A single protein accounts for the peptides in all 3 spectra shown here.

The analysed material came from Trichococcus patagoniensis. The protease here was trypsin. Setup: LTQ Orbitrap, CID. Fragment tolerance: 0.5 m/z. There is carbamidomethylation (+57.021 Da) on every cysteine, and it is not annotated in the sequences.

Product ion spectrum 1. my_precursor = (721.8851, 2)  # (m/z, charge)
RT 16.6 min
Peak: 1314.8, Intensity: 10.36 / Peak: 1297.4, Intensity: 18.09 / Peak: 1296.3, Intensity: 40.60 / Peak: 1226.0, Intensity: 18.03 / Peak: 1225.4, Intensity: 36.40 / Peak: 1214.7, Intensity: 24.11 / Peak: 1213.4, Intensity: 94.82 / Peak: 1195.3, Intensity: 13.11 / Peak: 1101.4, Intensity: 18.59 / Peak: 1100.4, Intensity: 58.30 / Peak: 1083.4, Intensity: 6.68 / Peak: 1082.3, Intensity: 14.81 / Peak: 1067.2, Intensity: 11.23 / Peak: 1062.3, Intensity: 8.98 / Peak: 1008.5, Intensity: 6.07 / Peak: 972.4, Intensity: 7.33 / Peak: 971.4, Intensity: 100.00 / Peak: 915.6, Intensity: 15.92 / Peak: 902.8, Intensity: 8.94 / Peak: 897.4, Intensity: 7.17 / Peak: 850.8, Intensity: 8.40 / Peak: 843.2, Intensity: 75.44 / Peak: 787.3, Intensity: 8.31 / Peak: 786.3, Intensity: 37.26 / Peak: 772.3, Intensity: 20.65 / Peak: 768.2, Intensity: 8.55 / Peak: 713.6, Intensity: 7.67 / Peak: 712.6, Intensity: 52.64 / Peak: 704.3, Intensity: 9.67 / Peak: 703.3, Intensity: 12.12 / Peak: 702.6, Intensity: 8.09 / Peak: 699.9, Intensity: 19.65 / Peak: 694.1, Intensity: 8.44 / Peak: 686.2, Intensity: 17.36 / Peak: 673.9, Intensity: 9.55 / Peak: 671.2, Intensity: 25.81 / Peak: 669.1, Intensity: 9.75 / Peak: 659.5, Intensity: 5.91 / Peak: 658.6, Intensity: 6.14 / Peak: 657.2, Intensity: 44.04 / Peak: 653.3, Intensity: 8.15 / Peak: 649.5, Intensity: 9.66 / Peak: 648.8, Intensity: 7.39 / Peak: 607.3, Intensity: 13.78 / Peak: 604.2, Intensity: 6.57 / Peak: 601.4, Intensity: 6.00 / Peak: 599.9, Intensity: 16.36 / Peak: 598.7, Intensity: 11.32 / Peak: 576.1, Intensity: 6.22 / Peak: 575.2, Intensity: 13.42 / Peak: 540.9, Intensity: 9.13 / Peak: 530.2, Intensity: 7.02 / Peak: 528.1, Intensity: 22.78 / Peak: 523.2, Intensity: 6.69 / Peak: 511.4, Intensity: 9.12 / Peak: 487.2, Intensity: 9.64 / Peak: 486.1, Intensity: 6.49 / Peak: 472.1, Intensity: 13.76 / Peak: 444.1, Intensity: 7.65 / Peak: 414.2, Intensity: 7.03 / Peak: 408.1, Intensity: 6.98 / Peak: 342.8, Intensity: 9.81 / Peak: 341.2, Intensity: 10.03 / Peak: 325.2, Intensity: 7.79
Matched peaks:
528.1  y4
657.2  y5
772.3  y6
843.2  y7
971.4  y8
486.1  y8(2+)
1100.4  y9
1213.4  y10
607.3  y10(2+)
472.1  b4
671.2  b6
786.3  b7
1062.3  b9
1225.4  b10
1296.3  b11
648.8  b11(2+)
1082.3  y9-18
325.2  b3-18
653.3  b6-18
768.2  b7-18
897.4  b8-18
444.1  a4
712.6  precursor-18(2+)
787.3  b7 13C
972.4  y8 13C
1101.4  y9 13C
1297.4  b11 13C
Likeliest peptide: TKLEKADEFYAK 0.99

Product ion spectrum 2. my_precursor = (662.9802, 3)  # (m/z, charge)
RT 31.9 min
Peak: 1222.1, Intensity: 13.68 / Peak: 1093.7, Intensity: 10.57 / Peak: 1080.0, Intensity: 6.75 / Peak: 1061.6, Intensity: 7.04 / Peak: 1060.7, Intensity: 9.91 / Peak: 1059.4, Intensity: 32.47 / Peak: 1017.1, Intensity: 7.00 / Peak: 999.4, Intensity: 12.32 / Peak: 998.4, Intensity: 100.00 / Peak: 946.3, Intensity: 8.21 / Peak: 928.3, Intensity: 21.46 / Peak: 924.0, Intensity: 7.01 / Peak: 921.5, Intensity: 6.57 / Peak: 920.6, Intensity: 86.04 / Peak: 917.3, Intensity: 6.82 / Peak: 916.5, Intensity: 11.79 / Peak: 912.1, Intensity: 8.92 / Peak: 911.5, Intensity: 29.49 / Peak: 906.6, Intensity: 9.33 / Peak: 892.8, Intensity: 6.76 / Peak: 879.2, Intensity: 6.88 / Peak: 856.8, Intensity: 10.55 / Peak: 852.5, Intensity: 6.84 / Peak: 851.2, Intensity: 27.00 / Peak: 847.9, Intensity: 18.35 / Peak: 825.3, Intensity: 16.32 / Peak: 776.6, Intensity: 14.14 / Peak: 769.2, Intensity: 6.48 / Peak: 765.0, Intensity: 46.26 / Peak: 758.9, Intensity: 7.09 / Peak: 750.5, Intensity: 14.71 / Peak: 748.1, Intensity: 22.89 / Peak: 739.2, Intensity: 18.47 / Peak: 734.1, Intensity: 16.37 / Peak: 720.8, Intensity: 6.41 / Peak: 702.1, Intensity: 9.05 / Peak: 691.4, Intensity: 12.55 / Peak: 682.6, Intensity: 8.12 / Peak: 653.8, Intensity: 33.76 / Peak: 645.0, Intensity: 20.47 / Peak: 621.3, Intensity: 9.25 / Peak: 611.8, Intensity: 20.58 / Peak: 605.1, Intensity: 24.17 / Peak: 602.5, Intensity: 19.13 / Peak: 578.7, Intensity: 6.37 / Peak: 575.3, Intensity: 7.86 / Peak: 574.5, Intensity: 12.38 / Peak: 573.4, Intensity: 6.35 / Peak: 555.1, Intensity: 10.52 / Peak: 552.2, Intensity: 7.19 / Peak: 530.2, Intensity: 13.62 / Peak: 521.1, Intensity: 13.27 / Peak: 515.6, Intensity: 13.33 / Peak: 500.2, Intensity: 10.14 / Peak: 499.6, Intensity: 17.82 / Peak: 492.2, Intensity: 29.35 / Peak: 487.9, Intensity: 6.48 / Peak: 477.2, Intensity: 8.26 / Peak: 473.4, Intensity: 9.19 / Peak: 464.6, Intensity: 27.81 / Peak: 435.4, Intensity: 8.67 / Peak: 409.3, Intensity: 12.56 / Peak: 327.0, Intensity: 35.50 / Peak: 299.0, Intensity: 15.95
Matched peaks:
492.2  y5
605.1  y6
928.3  y8
578.7  y10(2+)
750.5  y13(2+)
879.2  y15(2+)
946.3  b8
1059.4  b9
530.2  b9(2+)
611.8  b10(2+)
776.6  b13(2+)
856.8  b14(2+)
920.6  b16(2+)
739.2  b12-18(2+)
847.9  b14-18(2+)
464.6  y8(2+) or b8-18(2+)
521.1  y9(2+) or b9-18(2+)
748.1  y7-17 or b12(2+)
Likeliest peptide: TKEELTEDLYCIGCGAK 0.99

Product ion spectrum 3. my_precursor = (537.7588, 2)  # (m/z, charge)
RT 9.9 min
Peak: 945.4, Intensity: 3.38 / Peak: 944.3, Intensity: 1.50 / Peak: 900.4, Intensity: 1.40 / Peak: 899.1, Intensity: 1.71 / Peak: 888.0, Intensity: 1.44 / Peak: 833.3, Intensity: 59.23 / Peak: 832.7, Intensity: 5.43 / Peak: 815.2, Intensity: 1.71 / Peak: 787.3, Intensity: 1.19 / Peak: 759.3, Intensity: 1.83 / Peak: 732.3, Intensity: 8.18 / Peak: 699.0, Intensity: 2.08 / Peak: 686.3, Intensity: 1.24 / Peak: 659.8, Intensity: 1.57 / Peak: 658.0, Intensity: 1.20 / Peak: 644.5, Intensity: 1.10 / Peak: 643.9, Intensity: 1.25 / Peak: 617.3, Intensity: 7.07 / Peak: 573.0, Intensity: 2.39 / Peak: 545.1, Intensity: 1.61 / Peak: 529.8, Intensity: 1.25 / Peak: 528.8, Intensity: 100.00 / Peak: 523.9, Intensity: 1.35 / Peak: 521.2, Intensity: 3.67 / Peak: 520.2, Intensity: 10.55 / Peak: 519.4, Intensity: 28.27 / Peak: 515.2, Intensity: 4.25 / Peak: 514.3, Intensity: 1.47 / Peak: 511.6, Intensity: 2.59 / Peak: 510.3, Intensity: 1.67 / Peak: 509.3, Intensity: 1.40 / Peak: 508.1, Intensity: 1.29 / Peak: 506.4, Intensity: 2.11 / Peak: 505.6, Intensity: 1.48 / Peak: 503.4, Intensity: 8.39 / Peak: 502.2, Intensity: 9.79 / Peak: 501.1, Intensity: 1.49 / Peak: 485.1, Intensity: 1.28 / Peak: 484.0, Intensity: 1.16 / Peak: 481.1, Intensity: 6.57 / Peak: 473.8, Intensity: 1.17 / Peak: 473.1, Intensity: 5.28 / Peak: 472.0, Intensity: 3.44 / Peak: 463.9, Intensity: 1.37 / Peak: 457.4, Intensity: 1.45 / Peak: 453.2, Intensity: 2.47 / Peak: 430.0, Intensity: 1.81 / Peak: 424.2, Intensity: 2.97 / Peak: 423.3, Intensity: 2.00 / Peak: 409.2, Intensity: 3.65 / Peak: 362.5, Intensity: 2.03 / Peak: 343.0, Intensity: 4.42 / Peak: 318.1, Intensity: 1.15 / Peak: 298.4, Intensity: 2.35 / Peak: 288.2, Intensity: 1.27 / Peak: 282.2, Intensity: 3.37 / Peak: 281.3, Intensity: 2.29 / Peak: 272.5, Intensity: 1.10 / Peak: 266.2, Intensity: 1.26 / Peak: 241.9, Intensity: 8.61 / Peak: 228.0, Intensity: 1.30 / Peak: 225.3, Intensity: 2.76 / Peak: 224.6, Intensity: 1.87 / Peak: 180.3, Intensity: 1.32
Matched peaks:
502.2  y4
617.3  y5
732.3  y6
833.3  y7
481.1  y8(2+)
241.9  b2
343.0  b3
573.0  b5
528.8  precursor-18(2+)
Likeliest peptide: IQTDDPTER 0.99

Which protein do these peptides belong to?
Uncharacterized protein (C8U37_10199, A0A2T5IR23).

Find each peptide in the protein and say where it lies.
TKEELTEDLYCIGCGAK (2-18), IQTDDPTER (19-27), TKLEKADEFYAK (298-309).

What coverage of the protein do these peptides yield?
38 of 375 residues (10%).